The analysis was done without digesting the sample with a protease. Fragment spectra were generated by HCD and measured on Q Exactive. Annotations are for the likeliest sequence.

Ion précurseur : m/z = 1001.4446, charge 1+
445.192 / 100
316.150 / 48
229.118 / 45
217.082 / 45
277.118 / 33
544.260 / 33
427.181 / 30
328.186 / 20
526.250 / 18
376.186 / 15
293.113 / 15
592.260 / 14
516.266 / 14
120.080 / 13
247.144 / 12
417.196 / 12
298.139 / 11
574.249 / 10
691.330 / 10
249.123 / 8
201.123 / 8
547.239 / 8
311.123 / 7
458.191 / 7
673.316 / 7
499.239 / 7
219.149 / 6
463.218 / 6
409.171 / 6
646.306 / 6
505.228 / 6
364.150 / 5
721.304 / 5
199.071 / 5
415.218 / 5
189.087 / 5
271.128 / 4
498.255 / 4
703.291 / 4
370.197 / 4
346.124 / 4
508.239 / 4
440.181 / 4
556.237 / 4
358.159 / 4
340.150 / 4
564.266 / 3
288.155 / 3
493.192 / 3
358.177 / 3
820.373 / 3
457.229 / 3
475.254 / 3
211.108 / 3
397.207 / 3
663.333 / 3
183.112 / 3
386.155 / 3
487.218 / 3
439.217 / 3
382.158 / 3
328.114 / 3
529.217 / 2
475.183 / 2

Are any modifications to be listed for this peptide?
None to report.

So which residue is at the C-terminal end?
Tyrosine (Y)

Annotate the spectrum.
311.12: y2
458.19: y3
217.08: b2
316.15: b3
445.19: b4
544.26: b5
691.33: b6
820.37: b7
293.11: y2-H2O
440.18: y3-H2O
427.18: b4-H2O
526.25: b5-H2O
673.32: b6-H2O
189.09: a2
288.16: a3
417.20: a4
516.27: a5
663.33: a6
201.12: internal-EV-CO
211.11: internal-EV-H2O
219.15: internal-VF-CO
229.12: internal-EV
247.14: internal-VF
249.12: internal-FE-CO
277.12: internal-FE
328.19: internal-VEV
340.15: internal-EVE-H2O
358.16: internal-EVE
358.18: internal-EVF-H2O
376.19: internal-EVF
457.23: internal-EVEV
475.25: internal-VEVF
505.23: internal-EVFE
120.08: immonium F

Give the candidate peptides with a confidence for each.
{"SEVEVFEY": "very high, 99%"}

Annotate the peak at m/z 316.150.
m/z: 316.150 | Ion: b3 | Description: the first 3 residues (SEV), charge 1+

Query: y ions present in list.
y2 and y3.